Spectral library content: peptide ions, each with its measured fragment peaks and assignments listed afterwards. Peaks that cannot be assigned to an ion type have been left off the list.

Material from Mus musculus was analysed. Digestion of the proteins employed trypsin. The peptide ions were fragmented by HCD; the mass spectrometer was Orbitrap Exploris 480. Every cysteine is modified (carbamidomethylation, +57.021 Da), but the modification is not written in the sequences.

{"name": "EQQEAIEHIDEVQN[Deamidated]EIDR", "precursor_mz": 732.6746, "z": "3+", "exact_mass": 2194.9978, "peaks": [[647.301, 100, "y5"], [775.360, 88, "y6"], [240.098, 88, "b2-H2O"], [961.448, 76, "y16-NH3++"], [1118.499, 57, "y9"], [258.109, 56, "b2"], [841.410, 55, "y14++"], [532.273, 54, "y4"], [368.157, 48, "b3-H2O"], [970.462, 46, "y16++ isotope"], [905.930, 45, "y15++"], [175.119, 43, "y1"], [969.960, 34, "y16++"], [874.430, 33, "y7"], [1231.573, 33, "y10"], [805.887, 33, "y13++"], [684.826, 31, "y11++"], [1304.573, 30, "b11-H2O"], [960.953, 29, "y16-H2O++"], [758.334, 25, "y6-NH3"], [1003.475, 24, "y8"], [497.202, 22, "b4-H2O"], [749.340, 22, "y12++"], [568.240, 22, "b5-H2O"], [897.413, 18, "y15-NH3++"], [110.071, 18, "Imm-H"], [403.227, 17, "y3"], [329.145, 16, "int. QEA"], [241.081, 16, "b2-NH3"], [1368.635, 16, "y11"], [380.192, 14, "int. IEH"], [379.174, 13, "y6-H2O++"], [290.144, 11, "y2"], [267.109, 11, "int. EH"], [1403.632, 10, "b12-H2O"], [757.341, 10, "y6-H2O"], [1497.678, 9, "y12"], [257.125, 9, "int. QQ"], [896.917, 9, "y15-H2O++"], [388.179, 9, "y6++"], [630.264, 8, "y5-NH3"], [230.113, 8, "a2"], [947.423, 8, "b8-H2O"], [451.233, 8, "int. AIEH"], [1025.473, 7, "y17-NH3++"], [740.830, 7, "y12-NH3++"], [681.321, 7, "b6-H2O"]]}
Probability correct: 0.99

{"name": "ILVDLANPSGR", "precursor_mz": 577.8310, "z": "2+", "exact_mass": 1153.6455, "peaks": [[928.484, 100, "y9"], [829.416, 74, "y8"], [227.175, 69, "b2"], [199.181, 65, "a2"], [601.305, 46, "y6"], [416.225, 30, "y4"], [714.389, 29, "y7"], [530.268, 26, "y5"], [1041.573, 14, "y10"], [328.187, 13, "int. LVD"], [441.271, 10, "b4"], [175.119, 9, "y1"], [201.123, 6, "int. DL-CO"], [185.165, 6, "int. LV-CO"], [229.119, 5, "int. DL"], [187.107, 5, "int. VD-CO"], [215.102, 4, "int. VD"], [326.243, 4, "b3"], [213.160, 4, "int. LV"], [399.201, 4, "y4-NH3"], [319.171, 3, "y3"], [357.695, 3, "y7++"], [185.128, 3, "int. LA"], [157.134, 2, "int. LA-CO"], [300.156, 2, "int. DLA"], [158.092, 2, "y1-NH3"], [554.351, 2, "b5"]]}
Probability correct: 0.99

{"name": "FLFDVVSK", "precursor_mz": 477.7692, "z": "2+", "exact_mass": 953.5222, "peaks": [[120.081, 100, "Imm-F"], [694.381, 92, "y6"], [233.165, 79, "a2"], [261.160, 19, "b2"], [362.171, 17, "int. FDV"], [807.455, 15, "y7"], [234.145, 15, "y2"], [547.308, 12, "y5"], [333.213, 10, "y3"], [147.113, 9, "y1"], [432.282, 9, "y4"], [129.102, 8, "y1-H2O"], [263.102, 4, "int. FD"], [461.239, 4, "int. FDVV"], [130.087, 3, "y1-NH3"], [216.138, 2, "y2-H2O"]]}
Probability correct: 0.99

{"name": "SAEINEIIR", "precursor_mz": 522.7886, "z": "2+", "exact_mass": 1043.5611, "peaks": [[644.374, 100, "y5"], [131.082, 85, "a2"], [757.458, 82, "y6"], [886.499, 80, "y7"], [159.077, 79, "b2"], [288.118, 49, "b3"], [175.119, 28, "y1"], [215.139, 19, "int. EI-CO"], [401.289, 18, "y3"], [530.330, 18, "y4"], [288.203, 16, "y2"], [868.486, 11, "y7-H2O"], [243.134, 9, "int. EI"], [627.349, 7, "y5-NH3"], [201.087, 7, "int. AE"], [244.095, 6, "int. NE"], [357.176, 5, "int. EIN"], [339.166, 5, "int. EIN-H2O"], [513.788, 5, "precursor-H2O++"], [225.124, 4, "int. EI-H2O"], [173.092, 4, "int. AE-CO"], [401.207, 3, "b4"], [957.548, 3, "y8"], [373.210, 3, "a4"], [322.691, 3, "y5++"], [260.126, 2, "a3"]]}
Probability correct: 0.99